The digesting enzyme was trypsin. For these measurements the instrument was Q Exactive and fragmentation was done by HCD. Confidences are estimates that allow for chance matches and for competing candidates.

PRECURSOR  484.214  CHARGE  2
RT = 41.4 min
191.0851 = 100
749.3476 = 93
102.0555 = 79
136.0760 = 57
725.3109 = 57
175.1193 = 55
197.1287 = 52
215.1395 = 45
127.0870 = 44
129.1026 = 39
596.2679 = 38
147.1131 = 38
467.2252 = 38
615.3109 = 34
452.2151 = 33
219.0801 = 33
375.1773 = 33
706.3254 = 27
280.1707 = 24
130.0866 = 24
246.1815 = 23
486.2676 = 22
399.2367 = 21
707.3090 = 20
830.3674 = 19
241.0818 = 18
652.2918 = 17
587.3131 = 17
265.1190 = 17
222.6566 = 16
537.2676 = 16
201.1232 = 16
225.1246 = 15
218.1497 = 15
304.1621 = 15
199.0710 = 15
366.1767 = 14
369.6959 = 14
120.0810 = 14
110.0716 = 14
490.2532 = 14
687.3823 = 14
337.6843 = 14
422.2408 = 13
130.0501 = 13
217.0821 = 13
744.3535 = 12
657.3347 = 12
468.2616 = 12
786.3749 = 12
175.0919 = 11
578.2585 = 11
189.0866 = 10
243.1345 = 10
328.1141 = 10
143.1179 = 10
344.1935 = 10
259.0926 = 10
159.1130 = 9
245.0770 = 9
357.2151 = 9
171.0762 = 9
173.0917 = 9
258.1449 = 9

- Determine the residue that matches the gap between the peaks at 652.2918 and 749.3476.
  That is a gap of 97.0558, so it matches proline (P) (residue mass 97.0528).

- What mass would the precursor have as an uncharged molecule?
  Evaluating 2 × (m/z − 1.00728) gives 966.413 Da.

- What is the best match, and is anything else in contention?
  M[Oxidation]APDDGFAK - 0.99

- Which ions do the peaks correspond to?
  147.1131 y1 | 218.1497 y2 | 422.2408 y4 | 537.2676 y5 | 652.2918 y6 | 749.3476 y7 | 375.1773 y7(2+) | 219.0801 b2 | 129.1026 y1-H2O | 130.0866 y1-NH3 | 201.1232 y2-NH3 | 191.0851 a2 | 452.2151 p-CH4SO(2+) | 328.1141 internal PDD | 120.0810 Imm-F

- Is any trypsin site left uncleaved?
  It has none.

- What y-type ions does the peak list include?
  y1, y2, y4, y5, y6 and y7.

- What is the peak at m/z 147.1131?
  You are looking at y1 at m/z 147.1131, which corresponds to the last residue (K), charge 1+.